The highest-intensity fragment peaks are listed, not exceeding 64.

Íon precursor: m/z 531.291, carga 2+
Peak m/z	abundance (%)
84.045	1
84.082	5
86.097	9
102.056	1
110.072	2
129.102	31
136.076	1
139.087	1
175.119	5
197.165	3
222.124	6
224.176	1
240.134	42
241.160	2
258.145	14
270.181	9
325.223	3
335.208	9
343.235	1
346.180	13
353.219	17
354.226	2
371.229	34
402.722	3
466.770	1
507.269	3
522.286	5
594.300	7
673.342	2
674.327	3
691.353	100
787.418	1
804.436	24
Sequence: EKLPSGFQR
How sure: almost certain
Also possible: none in contention
Modifications: none
Chemical formula: C47H76N14O14
Cleavages seen: 6 of 8
Protein: Acetyl-coenzyme A carboxylase carboxyl transferase subunit beta (accD, Q7N2B5)
Measured neutral mass: 1060.567 Da
Order not shown by the fragments: G6-Q8
Interpreted peaks:
- y6, 691.35
- b2-H2O, 240.13
- b3, 371.23
- y7, 804.44
- b3-H2O, 353.22
- b2, 258.15
- y6²⁺, 346.18
- imm. L/I, 86.10
- y5, 594.30
- imm. K-NH3, 84.08
- y1, 175.12
- p-H2O²⁺, 522.29
- y7²⁺, 402.72
- y4, 507.27
- y6-NH3, 674.33
- y6-H2O, 673.34
- b3-H2O isotope, 354.23
- y8²⁺, 466.77
- a3, 343.24
- imm. E-H2O, 84.05
- a1, 102.06
- y7-NH3, 787.42

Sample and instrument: Sample origin: Photorhabdus laumondii. The sample was digested using trypsin. What were the spectra measured on? Q Exactive.